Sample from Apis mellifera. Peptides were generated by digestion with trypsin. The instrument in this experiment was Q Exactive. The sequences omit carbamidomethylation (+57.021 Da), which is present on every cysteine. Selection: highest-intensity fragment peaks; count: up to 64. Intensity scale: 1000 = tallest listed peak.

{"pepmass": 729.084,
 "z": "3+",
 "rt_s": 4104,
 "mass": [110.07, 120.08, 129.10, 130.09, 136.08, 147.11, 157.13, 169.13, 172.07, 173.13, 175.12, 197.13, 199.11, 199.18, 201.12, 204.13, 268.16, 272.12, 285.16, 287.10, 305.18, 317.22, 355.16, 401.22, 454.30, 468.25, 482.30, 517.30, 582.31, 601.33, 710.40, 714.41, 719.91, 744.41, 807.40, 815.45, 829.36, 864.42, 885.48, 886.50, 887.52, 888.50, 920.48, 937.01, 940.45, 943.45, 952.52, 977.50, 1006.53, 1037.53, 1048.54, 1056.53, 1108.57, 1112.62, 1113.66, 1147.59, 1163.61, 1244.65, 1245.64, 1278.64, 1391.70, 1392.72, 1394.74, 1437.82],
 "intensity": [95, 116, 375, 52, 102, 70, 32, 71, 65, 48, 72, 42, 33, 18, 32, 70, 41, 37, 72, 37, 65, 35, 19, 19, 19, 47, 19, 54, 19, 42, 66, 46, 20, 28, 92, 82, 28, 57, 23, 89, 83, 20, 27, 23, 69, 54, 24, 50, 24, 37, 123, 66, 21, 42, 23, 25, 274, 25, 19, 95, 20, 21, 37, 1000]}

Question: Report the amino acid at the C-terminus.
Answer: Arginine [R].

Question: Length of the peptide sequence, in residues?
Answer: Residues: 20.

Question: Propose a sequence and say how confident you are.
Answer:
- ALKPTLGLIDPNHTLSLPER 99%

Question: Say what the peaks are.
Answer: 110.07: immonium H, 157.13: a2, 175.12: y1, 197.13: b4-NH3++, 401.22: y3, 454.30: b9++, 468.25: y8-NH3++, 482.30: int(PTLGL), 582.31: y10++, 601.33: y5, 714.41: y6, 815.45: y7, 937.01: y17++, 952.52: y8, 1048.54: y9-H2O, 1163.61: y10, 1278.64: y11, 1391.70: y12, 1392.72: y12 M+1

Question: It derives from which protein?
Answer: Probable hydroxyacid-oxoacid transhydrogenase, mitochondrial (LOC100577856, A0A7M7MPS4), residues 220 to 239.

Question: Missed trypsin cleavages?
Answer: No missed cleavages.